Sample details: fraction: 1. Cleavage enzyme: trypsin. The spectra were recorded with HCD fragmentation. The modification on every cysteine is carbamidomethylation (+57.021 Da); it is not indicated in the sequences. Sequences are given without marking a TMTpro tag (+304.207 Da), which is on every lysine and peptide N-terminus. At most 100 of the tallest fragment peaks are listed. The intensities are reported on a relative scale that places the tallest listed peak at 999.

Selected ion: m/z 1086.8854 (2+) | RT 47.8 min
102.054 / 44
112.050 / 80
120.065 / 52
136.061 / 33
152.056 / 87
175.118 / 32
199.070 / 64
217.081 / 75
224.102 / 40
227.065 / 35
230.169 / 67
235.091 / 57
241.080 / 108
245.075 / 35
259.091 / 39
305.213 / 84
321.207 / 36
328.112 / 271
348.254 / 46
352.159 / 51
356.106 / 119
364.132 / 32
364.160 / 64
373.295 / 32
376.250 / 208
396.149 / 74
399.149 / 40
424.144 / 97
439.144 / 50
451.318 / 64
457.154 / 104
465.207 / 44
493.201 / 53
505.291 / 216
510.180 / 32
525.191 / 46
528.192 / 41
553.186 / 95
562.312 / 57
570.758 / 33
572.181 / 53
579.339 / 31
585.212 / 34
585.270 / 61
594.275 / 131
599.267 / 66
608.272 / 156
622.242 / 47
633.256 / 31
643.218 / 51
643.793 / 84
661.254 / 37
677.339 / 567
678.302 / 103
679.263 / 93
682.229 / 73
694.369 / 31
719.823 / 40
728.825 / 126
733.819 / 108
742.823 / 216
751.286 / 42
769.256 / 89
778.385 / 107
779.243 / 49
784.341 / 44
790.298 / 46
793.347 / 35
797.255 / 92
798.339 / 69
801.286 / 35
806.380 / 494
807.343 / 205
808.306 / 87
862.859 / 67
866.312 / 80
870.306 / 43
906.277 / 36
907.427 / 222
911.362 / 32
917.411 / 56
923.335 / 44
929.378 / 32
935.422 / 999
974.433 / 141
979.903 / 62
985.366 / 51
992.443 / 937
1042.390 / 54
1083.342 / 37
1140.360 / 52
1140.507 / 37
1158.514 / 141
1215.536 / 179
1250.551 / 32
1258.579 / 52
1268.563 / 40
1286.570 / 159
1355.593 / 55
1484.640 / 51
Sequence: AEGDEEGPS(ph)GAS(ph)EEEDT
Confidence in the match: 98%
Calculated monoisotopic mass: 2171.7629 Da
Precursor error: -3.1 ppm
Matched intensity: 51%
Stretches of unproven order: P8-E14
Identified fragments: 102.054 (y1-H2O), 120.065 (y1), 217.081 (y2-H2O), 227.065 (internal-DE-H2O), 235.091 (y2), 241.080 (internal-EE-H2O), 245.075 (internal-DE), 259.091 (internal-EE), 305.213 (intact tag), 348.254 (a1), 364.132 (y3), 376.250 (b1), 505.291 (b2), 562.312 (b3), 677.339 (b4), 778.385 (a5), 806.380 (b5), 907.427 (a6), 917.411 (b6-H2O), 935.422 (b6), 974.433 (b7-H2O), 992.443 (b7), 1083.342 (y10-H3PO4), 1140.360 (y11-H3PO4), 1158.514 (b9-H3PO4), 1215.536 (b10-H3PO4), 1286.570 (b11-H3PO4)